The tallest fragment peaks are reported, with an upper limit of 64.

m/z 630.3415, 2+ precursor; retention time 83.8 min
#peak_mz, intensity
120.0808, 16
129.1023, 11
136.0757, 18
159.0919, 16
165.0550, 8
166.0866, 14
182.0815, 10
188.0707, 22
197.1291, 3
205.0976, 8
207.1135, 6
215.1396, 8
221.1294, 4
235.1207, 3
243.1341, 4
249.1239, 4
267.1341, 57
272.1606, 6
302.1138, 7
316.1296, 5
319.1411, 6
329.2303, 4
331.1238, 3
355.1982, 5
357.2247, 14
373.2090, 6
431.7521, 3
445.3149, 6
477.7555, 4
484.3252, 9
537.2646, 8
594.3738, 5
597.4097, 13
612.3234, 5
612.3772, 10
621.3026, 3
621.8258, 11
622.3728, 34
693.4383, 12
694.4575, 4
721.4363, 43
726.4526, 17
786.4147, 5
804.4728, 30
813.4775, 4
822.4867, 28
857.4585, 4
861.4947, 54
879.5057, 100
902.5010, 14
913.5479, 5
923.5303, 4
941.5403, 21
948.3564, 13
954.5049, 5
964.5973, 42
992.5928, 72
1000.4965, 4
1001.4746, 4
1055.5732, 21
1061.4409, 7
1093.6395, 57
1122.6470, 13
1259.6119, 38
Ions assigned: 941.5403: b8 | 726.4526: b6 | 159.0919: immonium W | 597.4097: b5 | 621.8258: precursor-17^2 | 484.3252: b4 | 205.0976: y1 | 302.1138: y2-17 | 319.1411: y2 | 913.5479: a8 | 813.4775: b7 | 923.5303: b8-18
Best candidate: RTLILESQNW
P(correct): 0.90
Modifications: none
Calculated monoisotopic mass: 1258.6670 Da
Bond coverage: 6 of 9
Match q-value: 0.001
From protein: Alpha-(1,6)-fucosyltransferase (FUT8, Q9BYC5)
Taxon: Homo sapiens

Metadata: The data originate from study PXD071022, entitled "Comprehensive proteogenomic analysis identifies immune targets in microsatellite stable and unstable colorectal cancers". The sample comes from Homo sapiens. Protease: none. Instrument = Orbitrap Ascend.